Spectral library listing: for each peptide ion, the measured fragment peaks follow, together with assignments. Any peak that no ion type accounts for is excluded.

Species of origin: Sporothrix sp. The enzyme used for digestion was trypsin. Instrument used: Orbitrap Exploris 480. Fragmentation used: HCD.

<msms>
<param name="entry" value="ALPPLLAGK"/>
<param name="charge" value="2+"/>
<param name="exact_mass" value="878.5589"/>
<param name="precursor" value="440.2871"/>
<msms>
<ion mz="129.1023" I="280" label="y1-H2O"/>
<ion mz="130.0864" I="130" label="y1-NH3"/>
<ion mz="147.1130" I="141" label="y1"/>
<ion mz="157.1336" I="1000" label="a2"/>
<ion mz="185.1285" I="939" label="b2"/>
<ion mz="282.1813" I="516" label="b3"/>
<ion mz="298.2128" I="811" label="int. LLA"/>
<ion mz="299.6995" I="253" label="y6(2+)"/>
<ion mz="324.2286" I="402" label="int. PLL"/>
<ion mz="348.2264" I="791" label="y7(2+)"/>
<ion mz="388.2556" I="123" label="y4"/>
<ion mz="395.2646" I="283" label="int. PLLA"/>
<ion mz="421.2839" I="108" label="int. LPPL"/>
<ion mz="598.3930" I="517" label="y6"/>
<ion mz="695.4446" I="535" label="y7"/>
</msms>
</msms>
How sure: 0.98

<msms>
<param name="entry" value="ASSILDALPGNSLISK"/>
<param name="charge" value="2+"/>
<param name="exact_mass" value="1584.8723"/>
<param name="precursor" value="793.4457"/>
<msms>
<ion mz="129.1023" I="50" label="y1-H2O"/>
<ion mz="157.1342" I="46" label="int. AL-CO"/>
<ion mz="173.1280" I="98" label="int. SI-CO"/>
<ion mz="185.1285" I="110" label="int. AL"/>
<ion mz="201.1231" I="63" label="int. SI"/>
<ion mz="228.0979" I="280" label="b3-H2O"/>
<ion mz="234.1445" I="79" label="y2"/>
<ion mz="246.1088" I="61" label="b3"/>
<ion mz="269.1249" I="67" label="int. PGN"/>
<ion mz="300.1556" I="102" label="int. LDA"/>
<ion mz="331.1975" I="95" label="a4"/>
<ion mz="341.1822" I="197" label="b4-H2O"/>
<ion mz="347.2276" I="53" label="y3"/>
<ion mz="356.1580" I="61" label="int. PGNS"/>
<ion mz="359.1926" I="88" label="b4"/>
<ion mz="454.2669" I="40" label="b5-H2O"/>
<ion mz="469.2407" I="120" label="int. PGNSL"/>
<ion mz="547.3449" I="41" label="y5"/>
<ion mz="569.2922" I="66" label="b6-H2O"/>
<ion mz="582.3274" I="119" label="int. PGNSLI"/>
<ion mz="640.3358" I="74" label="b7-H2O"/>
<ion mz="658.3439" I="57" label="b7"/>
<ion mz="718.4069" I="45" label="y7"/>
<ion mz="797.4512" I="59" label="y8-H2O"/>
<ion mz="815.4614" I="1000" label="y8"/>
<ion mz="928.5435" I="170" label="y9"/>
<ion mz="999.5838" I="130" label="y10"/>
<ion mz="1114.6094" I="226" label="y11"/>
<ion mz="1227.6959" I="153" label="y12"/>
</msms>
</msms>
How sure: 0.99

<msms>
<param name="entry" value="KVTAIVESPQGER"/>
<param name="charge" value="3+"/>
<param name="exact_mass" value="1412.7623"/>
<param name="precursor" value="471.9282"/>
<msms>
<ion mz="175.1189" I="668" label="y1"/>
<ion mz="293.6509" I="790" label="y5(2+)"/>
<ion mz="361.1837" I="401" label="y3"/>
<ion mz="489.2432" I="413" label="y4"/>
<ion mz="513.3412" I="641" label="b5"/>
<ion mz="586.2993" I="1000" label="y5"/>
<ion mz="612.4097" I="312" label="b6"/>
<ion mz="673.3268" I="524" label="y6"/>
<ion mz="784.3616" I="231" label="y7-H2O"/>
<ion mz="802.3715" I="389" label="y7"/>
</msms>
</msms>
How sure: 0.99